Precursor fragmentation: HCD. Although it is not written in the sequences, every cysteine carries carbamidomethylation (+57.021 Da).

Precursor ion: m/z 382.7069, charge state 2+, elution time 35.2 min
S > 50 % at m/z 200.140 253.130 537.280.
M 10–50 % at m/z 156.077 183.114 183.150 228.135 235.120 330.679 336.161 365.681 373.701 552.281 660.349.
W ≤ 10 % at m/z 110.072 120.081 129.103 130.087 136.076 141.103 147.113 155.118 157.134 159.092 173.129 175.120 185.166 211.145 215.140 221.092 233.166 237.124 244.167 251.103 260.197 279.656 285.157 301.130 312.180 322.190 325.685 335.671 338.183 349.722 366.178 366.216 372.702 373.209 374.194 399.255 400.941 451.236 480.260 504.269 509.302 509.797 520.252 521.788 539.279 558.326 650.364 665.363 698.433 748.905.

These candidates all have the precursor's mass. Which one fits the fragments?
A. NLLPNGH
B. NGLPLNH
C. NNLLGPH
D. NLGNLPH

Chosen: D (NLGNLPH). b and y ion matches: 5 for A, 5 for B, 4 for C and 9 for D.

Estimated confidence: almost certain
Interpreted peaks:
- 156.077: y1
- 253.130: y2
- 366.216: y3
- 480.260: y4
- 537.280: y5
- 650.364: y6
- 325.685: y6++
- 228.135: b2
- 285.157: b3
- 235.120: y2-H2O
- 520.252: y5-NH3
- 200.140: a2
- 373.701: p-H2O++
- 374.194: p-NH3++
- 183.150: internal-LP-CO
- 211.145: internal-LP
- 110.072: H immonium